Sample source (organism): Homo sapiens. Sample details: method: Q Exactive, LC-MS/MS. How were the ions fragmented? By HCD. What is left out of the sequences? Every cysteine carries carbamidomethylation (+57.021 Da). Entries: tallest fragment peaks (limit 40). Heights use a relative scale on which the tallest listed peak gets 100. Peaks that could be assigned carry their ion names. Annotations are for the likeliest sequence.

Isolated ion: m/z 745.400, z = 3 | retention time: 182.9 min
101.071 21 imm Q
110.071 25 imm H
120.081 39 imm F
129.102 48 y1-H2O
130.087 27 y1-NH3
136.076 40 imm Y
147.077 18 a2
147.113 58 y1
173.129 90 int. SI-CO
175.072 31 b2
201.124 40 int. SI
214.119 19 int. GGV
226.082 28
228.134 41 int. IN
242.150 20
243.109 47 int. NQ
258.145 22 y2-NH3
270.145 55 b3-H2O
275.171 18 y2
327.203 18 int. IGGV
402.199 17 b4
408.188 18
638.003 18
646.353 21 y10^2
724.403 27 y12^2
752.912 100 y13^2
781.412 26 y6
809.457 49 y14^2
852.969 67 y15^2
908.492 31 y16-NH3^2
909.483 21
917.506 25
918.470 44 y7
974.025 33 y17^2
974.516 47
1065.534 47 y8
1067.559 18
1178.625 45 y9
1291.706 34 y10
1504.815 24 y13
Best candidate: SSINQSIGGVILFHETLYQK
Confidence: secure, 99%
Species: Homo sapiens | Observed mass: 2233.178 Da